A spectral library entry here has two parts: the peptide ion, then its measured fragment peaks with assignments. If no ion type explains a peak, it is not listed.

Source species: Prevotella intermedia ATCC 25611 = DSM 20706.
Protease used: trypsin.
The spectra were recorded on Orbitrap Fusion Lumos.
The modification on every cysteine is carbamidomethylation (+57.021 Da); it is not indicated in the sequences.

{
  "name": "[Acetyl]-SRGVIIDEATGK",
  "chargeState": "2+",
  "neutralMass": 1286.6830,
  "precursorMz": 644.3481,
  "peak_list": [[101.1069, 4, "immonium K"], [102.0545, 10, "a1+"], [129.1019, 48, "y1-H2O+"], [130.0859, 20, "y1-NH3+"], [147.1124, 48, "y1+"], [186.1234, 21, "y2-H2O+"], [187.1072, 5, "y2-NH3+"], [204.1340, 100, "y2+"], [229.1181, 5, "int(ID)"], [245.0766, 10, "int(DE)"], [269.1242, 4, "b2-NH3+"], [286.1507, 7, "b2+"], [287.1708, 6, "y3-H2O+"], [305.1816, 73, "y3+"], [326.1457, 5, "b3-NH3+"], [358.1601, 4, "int(IDE)"], [358.2083, 8, "y4-H2O+"], [376.2188, 27, "y4+"], [392.2216, 6, "b7++"], [425.2137, 7, "b4-NH3+"], [442.2404, 10, "b4+"], [487.2507, 11, "y5-H2O+"], [505.2616, 31, "y5+"], [527.3298, 6, "a5+"], [542.7853, 4, "b10++"], [555.3248, 26, "b5+"], [579.8273, 11, "y11++"], [620.2880, 18, "y6+"], [635.3433, 64, "precursor-H2O++"], [640.4127, 10, "a6+"], [668.4083, 29, "b6+"], [733.3727, 12, "y7+"], [765.4240, 8, "b7-H2O+"], [783.4350, 88, "b7+"], [846.4546, 10, "y8+"], [884.4826, 13, "a8+"], [894.4660, 5, "b8-H2O+"], [912.4771, 65, "b8+"], [955.5189, 18, "a9+"], [965.5044, 9, "b9-H2O+"], [983.5143, 46, "b9+"], [1002.5435, 14, "y10+"], [1056.5670, 19, "a10+"], [1066.5508, 13, "b10-H2O+"], [1084.5610, 27, "b10+"], [1113.5886, 5, "a11+"], [1123.5688, 4, "b11-H2O+"], [1141.5837, 22, "b11+"]]
}
Conf.: 0.90

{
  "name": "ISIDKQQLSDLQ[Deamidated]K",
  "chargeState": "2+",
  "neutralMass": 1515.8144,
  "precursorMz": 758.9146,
  "peak_list": [[129.1020, 100, "y1-H2O+"], [130.0861, 32, "y1-NH3+"], [147.1126, 75, "y1+"], [173.1283, 51, "a2+"], [183.1128, 15, "b2-H2O+"], [201.1233, 62, "b2+"], [242.1503, 10, "int(QL)"], [243.1339, 10, "int(LQ[Deamidated])"], [244.1293, 29, "int(DK)"], [258.1453, 35, "y2-H2O+"], [276.1557, 43, "y2+"], [296.1967, 20, "b3-H2O+"], [316.1504, 35, "int(SID)"], [389.2404, 28, "y3+"], [411.2234, 10, "b4-H2O+"], [429.2349, 25, "b4+"], [504.2662, 18, "y4+"], [544.8030, 35, "y9++"], [591.2999, 56, "y5+"], [602.3151, 15, "y10++"], [658.8593, 19, "y11++"], [667.3763, 13, "b6-H2O+"], [685.3856, 12, "b6+"], [702.3727, 45, "y12++"], [704.3826, 29, "y6+"], [813.4456, 21, "b7+"], [815.4219, 13, "y7-NH3+"], [832.4471, 14, "y7+"], [942.4854, 16, "y8-H2O+"], [943.4727, 37, "y8-NH3+"], [960.5005, 43, "y8+"], [1088.5947, 39, "y9+"], [1128.5902, 15, "b10+"], [1203.6230, 43, "y10+"], [1316.7048, 12, "y11+"]]
}
Conf.: 0.99

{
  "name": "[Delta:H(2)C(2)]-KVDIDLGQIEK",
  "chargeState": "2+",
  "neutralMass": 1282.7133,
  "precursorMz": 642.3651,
  "peak_list": [[101.0707, 12, "immonium Q"], [102.0547, 16, "immonium E"], [127.1227, 42, "a1+"], [129.1020, 100, "y1-H2O+"], [130.0860, 31, "y1-NH3+"], [147.1125, 70, "y1+"], [155.1177, 71, "b1+"], [186.0873, 15, "int(GQ)"], [201.1230, 10, "int(DI-CO)"], [229.1182, 11, "int(DI)"], [254.1867, 16, "b2+"], [258.1447, 36, "y2-H2O+"], [276.1552, 34, "y2+"], [369.2137, 15, "b3+"], [389.2396, 22, "y3+"], [574.3204, 14, "y5+"], [580.2984, 19, "b5-NH3+"], [597.3257, 24, "b5+"], [633.8514, 53, "precursor-NH3++"], [634.3537, 78, "precursor-NH3++ 13C"], [687.4048, 25, "y6+"], [710.4072, 14, "b6+"], [767.4302, 18, "b7+"], [802.4323, 20, "y7+"], [878.4689, 10, "b8-NH3+"], [895.4872, 26, "b8+"], [896.4963, 28, "b8+ 13C"], [915.5136, 12, "y8+"], [1030.5414, 59, "y9+"], [1129.6107, 17, "y10+"]]
}
Conf.: 0.90